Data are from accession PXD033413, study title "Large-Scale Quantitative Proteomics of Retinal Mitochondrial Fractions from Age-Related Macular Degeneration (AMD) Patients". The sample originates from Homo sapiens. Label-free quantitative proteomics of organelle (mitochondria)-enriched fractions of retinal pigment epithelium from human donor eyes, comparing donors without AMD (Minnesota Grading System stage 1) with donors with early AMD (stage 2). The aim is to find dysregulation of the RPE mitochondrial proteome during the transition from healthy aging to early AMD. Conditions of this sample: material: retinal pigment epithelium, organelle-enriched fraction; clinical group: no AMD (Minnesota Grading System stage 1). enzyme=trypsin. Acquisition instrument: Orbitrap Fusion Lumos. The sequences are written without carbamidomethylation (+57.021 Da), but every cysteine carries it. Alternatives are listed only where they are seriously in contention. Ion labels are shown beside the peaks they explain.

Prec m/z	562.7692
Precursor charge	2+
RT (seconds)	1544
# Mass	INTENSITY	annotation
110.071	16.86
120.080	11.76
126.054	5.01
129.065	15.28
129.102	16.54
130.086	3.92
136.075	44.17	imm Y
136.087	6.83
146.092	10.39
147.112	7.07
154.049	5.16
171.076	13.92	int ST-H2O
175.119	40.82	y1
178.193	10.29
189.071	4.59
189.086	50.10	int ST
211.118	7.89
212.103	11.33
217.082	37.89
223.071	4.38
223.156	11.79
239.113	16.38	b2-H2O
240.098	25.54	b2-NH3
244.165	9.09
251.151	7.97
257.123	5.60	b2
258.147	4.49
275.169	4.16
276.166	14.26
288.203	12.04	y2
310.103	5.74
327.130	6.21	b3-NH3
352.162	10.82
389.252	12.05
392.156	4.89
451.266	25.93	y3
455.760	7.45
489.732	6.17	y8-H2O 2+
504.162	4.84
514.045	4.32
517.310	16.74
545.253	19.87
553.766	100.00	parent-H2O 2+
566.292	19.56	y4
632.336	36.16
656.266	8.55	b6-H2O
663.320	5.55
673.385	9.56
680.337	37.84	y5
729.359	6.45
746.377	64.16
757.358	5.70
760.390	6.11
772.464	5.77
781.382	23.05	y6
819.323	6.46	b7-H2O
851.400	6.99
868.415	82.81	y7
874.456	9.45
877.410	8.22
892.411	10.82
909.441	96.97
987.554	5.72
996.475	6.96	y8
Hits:
  QQSTNDYIR: 99%
Modifications: none
Formula: C46H73N15O18
Calculated mass: 1123.5258 Da
Precursor error: -1.7 ppm
Explained intensity: 47%
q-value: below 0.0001
Protein: CKLF-like MARVEL transmembrane domain-containing protein 4 (CMTM4, Q8IZR5)
Species: Homo sapiens